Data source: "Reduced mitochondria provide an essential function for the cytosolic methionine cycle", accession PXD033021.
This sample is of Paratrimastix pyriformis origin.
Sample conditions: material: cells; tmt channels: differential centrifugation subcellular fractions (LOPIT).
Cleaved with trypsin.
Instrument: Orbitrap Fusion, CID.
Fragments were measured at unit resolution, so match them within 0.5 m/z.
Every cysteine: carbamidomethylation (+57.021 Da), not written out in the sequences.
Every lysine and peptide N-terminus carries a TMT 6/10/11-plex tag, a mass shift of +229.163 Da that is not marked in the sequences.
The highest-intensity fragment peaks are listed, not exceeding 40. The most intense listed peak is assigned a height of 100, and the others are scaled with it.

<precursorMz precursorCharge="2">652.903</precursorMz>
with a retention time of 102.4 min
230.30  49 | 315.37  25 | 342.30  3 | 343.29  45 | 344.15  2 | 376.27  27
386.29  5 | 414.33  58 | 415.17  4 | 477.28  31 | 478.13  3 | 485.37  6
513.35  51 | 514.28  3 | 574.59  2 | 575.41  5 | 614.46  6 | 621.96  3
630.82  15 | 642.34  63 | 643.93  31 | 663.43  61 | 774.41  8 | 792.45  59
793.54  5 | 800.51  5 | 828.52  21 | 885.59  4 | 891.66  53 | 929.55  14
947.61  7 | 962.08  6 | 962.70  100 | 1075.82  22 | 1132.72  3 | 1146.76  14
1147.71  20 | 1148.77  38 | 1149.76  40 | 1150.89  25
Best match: IAVEWTK - firm
Mods: only the fixed ones; Chemical formula: C56[13C]8H103N11[15N]2O15; Theoretical neutral mass: 1303.7906 Da; Matched intensity: 73%; Cleavages seen: 6 of 6; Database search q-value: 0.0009; Organism: Paratrimastix pyriformis; Observed mass: 1303.791 Da
Explained peaks:
230.30  49 "unknown" | 315.37  25 "a1" | 342.30  3 "unknown" | 343.29  45 "b1" | 344.15  2 "unknown" | 376.27  27 "y1"
386.29  5 "a2" | 414.33  58 "b2" | 415.17  4 "b2 M+1" | 477.28  31 "y2" | 478.13  3 "y2 M+1" | 485.37  6 "a3"
513.35  51 "b3" | 514.28  3 "b3 M+1" | 574.59  2 "unknown" | 575.41  5 "unknown" | 614.46  6 "a4" | 621.96  3 "unknown"
630.82  15 "unknown" | 642.34  63 "b4" | 643.93  31 "precursor-18^2+" | 663.43  61 "y3" | 774.41  8 "y4-18" | 792.45  59 "y4"
793.54  5 "y4 M+1" | 800.51  5 "a5" | 828.52  21 "b5" | 885.59  4 "unknown" | 891.66  53 "y5" | 929.55  14 "b6"
947.61  7 "unknown" | 962.08  6 "unknown" | 962.70  100 "y6" | 1075.82  22 "unknown" | 1132.72  3 "unknown" | 1146.76  14 "unknown"
1147.71  20 "unknown" | 1148.77  38 "unknown" | 1149.76  40 "unknown" | 1150.89  25 "unknown"